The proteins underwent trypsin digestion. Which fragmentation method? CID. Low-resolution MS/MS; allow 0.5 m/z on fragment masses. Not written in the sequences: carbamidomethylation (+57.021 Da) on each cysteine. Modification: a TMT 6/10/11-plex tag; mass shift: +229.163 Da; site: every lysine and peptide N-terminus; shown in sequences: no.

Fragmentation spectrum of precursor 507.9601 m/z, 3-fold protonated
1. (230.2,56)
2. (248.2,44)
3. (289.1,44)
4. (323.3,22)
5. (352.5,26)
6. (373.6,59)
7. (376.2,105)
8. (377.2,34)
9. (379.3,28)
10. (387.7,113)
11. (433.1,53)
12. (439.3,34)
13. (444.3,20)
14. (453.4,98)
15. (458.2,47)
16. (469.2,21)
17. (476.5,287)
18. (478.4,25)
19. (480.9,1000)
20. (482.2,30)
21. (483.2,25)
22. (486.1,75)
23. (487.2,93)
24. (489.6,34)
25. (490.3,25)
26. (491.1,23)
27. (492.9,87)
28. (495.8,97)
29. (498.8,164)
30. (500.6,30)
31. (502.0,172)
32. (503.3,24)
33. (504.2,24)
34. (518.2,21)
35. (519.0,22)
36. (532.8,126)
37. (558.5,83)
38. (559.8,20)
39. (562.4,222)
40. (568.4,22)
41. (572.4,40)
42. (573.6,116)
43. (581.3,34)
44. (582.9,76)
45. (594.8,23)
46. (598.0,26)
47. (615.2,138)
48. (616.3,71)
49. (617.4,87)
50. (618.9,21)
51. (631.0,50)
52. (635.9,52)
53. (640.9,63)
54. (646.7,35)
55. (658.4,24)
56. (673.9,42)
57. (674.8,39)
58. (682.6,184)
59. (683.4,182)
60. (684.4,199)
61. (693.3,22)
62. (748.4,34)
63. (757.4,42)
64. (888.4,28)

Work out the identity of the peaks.
y1 +K 376.2
y3 +LQ 617.4
y4 +M 748.4
y5^2+ +E 439.3
y6^2+ +Q 503.3
b4^2+ 387.7
b5^2+ +M 453.4
b7^2+ +LQ 573.6
precursor-H2O^3+ 502.0
y1 13C 377.2

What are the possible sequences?
RMQEMLQK
Confidence: secure, 99%

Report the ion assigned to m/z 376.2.
The peak at m/z 376.2 is assigned to y1, which represents the last residue (K), charge 1+.